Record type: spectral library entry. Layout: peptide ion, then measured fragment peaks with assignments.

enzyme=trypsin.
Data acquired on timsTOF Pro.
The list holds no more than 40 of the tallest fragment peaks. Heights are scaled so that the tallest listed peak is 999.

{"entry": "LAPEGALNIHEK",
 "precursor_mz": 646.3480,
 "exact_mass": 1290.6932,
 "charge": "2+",
 "m_z": [258.105, 284.121, 286.102, 295.095, 340.181, 355.153, 413.212, 424.256, 440.223, 467.206, 510.748, 554.288, 554.774, 555.252, 589.797, 590.309, 593.328, 595.105, 640.338, 667.375, 669.338, 695.374, 735.369, 753.414, 755.424, 767.398, 768.418, 824.448, 824.466, 825.452, 825.538, 832.418, 881.477, 883.477, 938.507, 994.506, 1010.512, 1012.523, 1065.570, 1107.575],
 "abundance": [73, 158, 62, 68, 61, 158, 259, 62, 99, 61, 67, 999, 89, 66, 103, 85, 89, 57, 244, 68, 62, 162, 177, 106, 110, 100, 145, 70, 61, 84, 58, 68, 932, 63, 96, 85, 497, 131, 174, 168],
 "assignment": ["int EGA", "int PEG", "", "", "", "", "y3", "", "", "", "", "y10++", "", "", "y11++", "", "", "", "y5", "", "", "", "", "y6", "", "", "", "", "y7", "", "", "", "y8", "", "", "", "y9", "", "", "y10"]}
Match probability: 99%